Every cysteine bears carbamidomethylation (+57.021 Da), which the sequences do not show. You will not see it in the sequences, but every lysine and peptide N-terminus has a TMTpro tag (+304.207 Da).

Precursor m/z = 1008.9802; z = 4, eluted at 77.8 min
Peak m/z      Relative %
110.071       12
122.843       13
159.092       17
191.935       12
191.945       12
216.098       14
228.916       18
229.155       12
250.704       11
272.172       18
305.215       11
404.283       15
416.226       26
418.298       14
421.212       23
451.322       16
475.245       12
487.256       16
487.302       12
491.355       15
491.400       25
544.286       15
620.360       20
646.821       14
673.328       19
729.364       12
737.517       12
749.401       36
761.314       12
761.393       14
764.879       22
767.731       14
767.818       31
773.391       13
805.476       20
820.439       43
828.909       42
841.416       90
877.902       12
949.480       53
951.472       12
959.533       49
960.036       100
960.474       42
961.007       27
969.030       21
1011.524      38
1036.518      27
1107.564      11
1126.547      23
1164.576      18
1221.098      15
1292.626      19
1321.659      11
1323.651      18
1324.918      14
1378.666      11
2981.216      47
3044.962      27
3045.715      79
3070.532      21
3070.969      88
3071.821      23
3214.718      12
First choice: VSEEAESQQWDTSKGDQVS(ph)QNGLPAEQGSPR 0.75; or VSEEAESQQWDTS(ph)KGDQVSQNGLPAEQGSPR 0.15; or VSEEAESQQWDT(ph)SKGDQVSQNGLPAEQGSPR 0.05
Protein: Spectrin beta chain, non-erythrocytic 1 (Sptbn1, Q62261)
Protein positions: 2109-2139
Species: Mus musculus
Precursor neutral mass: 4031.892 Da
Fragment assignments (best match): y2 +PR at 272.172; y4 +GS at 416.226; y5 +Q at 544.286; y6 +E at 673.328; y8 +PA at 841.416; y8++ at 421.212; y10 +GL at 1011.524; y18++ at 1126.547; b1 +V at 404.283; b3 +SE at 620.360; b4 +E at 749.401; b5 +A at 820.439; b6 +E at 949.480; b7 +S at 1036.518; b8 +Q at 1164.576; b9 +Q at 1292.626; b14++ at 1107.564; imm(W) at 159.092; tag ion at 305.215

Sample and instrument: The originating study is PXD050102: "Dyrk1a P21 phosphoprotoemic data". Sample: Mus musculus. Recorded for this sample: material: whole brain; time: postnatal day 21; extract: phosphopeptide immunoaffinity enrichment. Protein digestion was performed with trypsin. The mass spectrometer used was Orbitrap Fusion, with HCD as the fragmentation method.